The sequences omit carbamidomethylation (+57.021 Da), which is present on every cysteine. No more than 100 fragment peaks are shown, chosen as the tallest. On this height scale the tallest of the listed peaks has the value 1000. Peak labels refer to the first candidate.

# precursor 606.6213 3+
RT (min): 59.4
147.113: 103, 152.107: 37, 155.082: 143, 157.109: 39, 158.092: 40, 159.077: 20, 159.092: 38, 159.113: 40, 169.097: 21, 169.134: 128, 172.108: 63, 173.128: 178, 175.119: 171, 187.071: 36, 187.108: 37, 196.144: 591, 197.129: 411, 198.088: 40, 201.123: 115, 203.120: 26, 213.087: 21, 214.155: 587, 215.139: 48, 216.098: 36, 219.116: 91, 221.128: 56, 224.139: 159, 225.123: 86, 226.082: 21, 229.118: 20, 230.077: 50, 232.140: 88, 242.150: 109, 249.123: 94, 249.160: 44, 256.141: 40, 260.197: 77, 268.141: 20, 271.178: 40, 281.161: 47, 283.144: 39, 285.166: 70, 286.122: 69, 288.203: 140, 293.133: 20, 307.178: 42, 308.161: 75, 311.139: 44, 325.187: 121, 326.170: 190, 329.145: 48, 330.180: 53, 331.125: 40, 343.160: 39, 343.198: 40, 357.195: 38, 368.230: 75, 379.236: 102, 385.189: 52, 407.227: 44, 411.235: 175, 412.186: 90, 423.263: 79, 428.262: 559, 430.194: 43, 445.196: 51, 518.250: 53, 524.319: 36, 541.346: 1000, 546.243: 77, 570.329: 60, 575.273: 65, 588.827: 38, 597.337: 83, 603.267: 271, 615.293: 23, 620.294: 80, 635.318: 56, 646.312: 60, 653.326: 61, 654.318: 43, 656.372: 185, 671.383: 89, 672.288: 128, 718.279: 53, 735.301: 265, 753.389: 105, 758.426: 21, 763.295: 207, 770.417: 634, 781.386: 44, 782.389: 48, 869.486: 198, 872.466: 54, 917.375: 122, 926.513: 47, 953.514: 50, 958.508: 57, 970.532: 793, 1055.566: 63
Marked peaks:
  147.113 y1
  260.197 y2
  423.263 y3
  570.329 y4
  671.383 y5
  958.508 y8
  1055.566 y9
  285.166 b2
  445.196 b3
  546.243 b4
  603.267 b5
  763.295 b6
  917.375 b8
  268.141 b2-17
  293.133 b5-18^2+
  518.250 a4
  575.273 a5
  735.301 a6
Possible sequences:
1. RQCTGCPGMVTFYIK 0.90
Modified residues: only the fixed ones
Molecular formula: C78H124N22O22S3
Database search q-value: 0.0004
Observed mass: 1816.842 Da
Stretches of unproven order: R1-Q2, M9-V10

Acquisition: The sample analysed here came from Equus caballus. The protease used was trypsin. Method used for fragmentation: HCD.